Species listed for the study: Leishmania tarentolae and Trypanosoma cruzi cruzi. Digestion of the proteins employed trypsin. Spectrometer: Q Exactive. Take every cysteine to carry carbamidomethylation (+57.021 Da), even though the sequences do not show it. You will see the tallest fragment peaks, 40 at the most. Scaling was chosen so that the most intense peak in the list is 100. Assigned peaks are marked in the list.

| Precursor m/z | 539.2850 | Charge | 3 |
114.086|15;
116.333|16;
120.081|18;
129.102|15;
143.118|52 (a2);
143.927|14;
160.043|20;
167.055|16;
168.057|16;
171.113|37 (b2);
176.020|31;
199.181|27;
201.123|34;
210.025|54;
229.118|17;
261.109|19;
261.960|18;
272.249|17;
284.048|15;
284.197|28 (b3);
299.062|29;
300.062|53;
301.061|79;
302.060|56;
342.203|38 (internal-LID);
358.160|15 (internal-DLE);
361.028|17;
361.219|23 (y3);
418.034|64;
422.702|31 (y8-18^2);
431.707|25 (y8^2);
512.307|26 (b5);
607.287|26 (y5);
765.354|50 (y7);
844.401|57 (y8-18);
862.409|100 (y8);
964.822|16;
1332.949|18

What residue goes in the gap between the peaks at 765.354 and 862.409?
A gap of 97.055 fits proline (P), residue mass 97.053.

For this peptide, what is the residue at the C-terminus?
It is arginine (R).

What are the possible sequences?
AVLIDLEPGTMDSVR
P(correct): 99%

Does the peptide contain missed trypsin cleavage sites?
None present.

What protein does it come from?
Tubulin beta chain (P08562, Trypanosoma cruzi), residues 63 to 77; the same sequence is also encoded elsewhere (other genes: 16).